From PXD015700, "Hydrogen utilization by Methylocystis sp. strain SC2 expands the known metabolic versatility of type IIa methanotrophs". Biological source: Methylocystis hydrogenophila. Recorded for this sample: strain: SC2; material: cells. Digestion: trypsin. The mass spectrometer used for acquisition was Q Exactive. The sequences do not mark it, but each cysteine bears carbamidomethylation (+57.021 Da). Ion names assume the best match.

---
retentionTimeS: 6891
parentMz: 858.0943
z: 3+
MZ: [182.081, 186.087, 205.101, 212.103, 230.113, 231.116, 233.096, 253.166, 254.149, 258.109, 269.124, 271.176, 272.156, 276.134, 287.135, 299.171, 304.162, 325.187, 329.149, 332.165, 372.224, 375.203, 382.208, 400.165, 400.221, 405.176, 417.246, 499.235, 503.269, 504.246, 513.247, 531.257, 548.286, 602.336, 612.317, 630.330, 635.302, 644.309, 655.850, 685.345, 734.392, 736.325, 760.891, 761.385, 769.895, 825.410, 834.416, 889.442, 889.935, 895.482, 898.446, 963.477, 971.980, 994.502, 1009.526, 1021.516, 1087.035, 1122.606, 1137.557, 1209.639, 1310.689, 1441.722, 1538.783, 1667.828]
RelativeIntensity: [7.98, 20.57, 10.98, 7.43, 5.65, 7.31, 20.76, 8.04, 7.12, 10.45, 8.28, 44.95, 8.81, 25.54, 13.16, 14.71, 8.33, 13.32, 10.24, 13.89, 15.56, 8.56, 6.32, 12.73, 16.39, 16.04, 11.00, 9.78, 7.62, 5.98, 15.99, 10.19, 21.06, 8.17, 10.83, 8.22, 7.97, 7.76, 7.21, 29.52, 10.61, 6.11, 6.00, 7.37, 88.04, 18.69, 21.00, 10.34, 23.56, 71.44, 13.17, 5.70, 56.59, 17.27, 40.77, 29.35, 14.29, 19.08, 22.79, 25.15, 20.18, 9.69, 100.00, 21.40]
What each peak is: {"304.162": "y2 +ER", "417.246": "y3 +I", "548.286": "y4 +M", "685.345": "y5 +H", "895.482": "y7 +PL", "1009.526": "y8 +N", "1122.606": "y9 +L", "1209.639": "y10 +S", "1310.689": "y11 +T", "655.850": "y11++", "1441.722": "y12 +M", "1538.783": "y13 +P", "769.895": "y13++", "1667.828": "y14 +E", "834.416": "y14++", "898.446": "y15++ +Q", "971.980": "y16++ +F", "1021.516": "y17++ +V", "1087.035": "y18++ +M", "1137.557": "y19++ +T", "186.087": "b3 +GAG", "299.171": "b4 +I", "400.221": "b5 +T", "531.257": "b6 +M", "630.330": "b7 +V", "287.135": "y2-NH3", "760.891": "y13-H2O++", "761.385": "y13-NH3++", "825.410": "y14-H2O++", "889.442": "y15-H2O++", "889.935": "y15-NH3++", "382.208": "b5-H2O", "513.247": "b6-H2O", "612.317": "b7-H2O", "271.176": "a4", "372.224": "a5", "602.336": "a7", "205.101": "internal TM-CO", "212.103": "internal NP", "230.113": "internal QE-CO", "231.116": "internal MV", "233.096": "internal TM", "258.109": "internal QE", "276.134": "internal FQ", "325.187": "internal LNP", "332.165": "internal TMV", "375.203": "internal VFQ", "405.176": "internal FQE", "504.246": "internal VFQE", "644.309": "internal PMTSLN"}
Candidate: GAGITMVFQEPMTSLNPLHMIER
ID confidence: 99%
Calculated monoisotopic mass: 2571.2648 Da | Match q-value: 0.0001 | Measured neutral mass: 2571.261 Da